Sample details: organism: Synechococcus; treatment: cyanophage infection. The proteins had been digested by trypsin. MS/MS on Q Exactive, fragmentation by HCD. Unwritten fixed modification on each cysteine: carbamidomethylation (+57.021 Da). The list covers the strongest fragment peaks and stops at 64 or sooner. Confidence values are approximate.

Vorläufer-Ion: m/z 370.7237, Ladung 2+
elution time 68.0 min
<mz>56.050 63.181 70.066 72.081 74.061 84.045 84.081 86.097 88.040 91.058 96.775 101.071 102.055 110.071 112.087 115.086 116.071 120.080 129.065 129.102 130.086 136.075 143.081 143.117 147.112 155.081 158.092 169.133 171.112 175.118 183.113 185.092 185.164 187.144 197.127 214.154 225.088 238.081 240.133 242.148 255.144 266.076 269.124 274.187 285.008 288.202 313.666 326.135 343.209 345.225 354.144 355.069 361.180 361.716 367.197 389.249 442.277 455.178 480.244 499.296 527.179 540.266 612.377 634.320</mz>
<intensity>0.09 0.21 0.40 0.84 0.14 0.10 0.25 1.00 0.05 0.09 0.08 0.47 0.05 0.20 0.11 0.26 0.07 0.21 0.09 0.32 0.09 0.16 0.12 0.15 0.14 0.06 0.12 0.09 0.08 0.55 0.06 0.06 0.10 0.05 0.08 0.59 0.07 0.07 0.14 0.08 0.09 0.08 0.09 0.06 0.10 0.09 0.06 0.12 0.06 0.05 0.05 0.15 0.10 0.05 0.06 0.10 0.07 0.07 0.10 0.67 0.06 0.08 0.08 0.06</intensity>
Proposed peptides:
- QGLAPVR (prob. 70%)
- QLGAPVR (prob. 20%)
Precursor neutral mass: 739.433 Da
What each peak is (top candidate): immonium L/I (86.097), immonium V (72.081), y1 (175.118), a1 (101.071), immonium P (70.066), a2 (158.092), immonium R-NH3 (112.087), immonium Q-NH3 (84.045), int GLA (242.148), y6 (612.377), y4 (442.277), y2 (274.187), p-H2O^2 (361.716)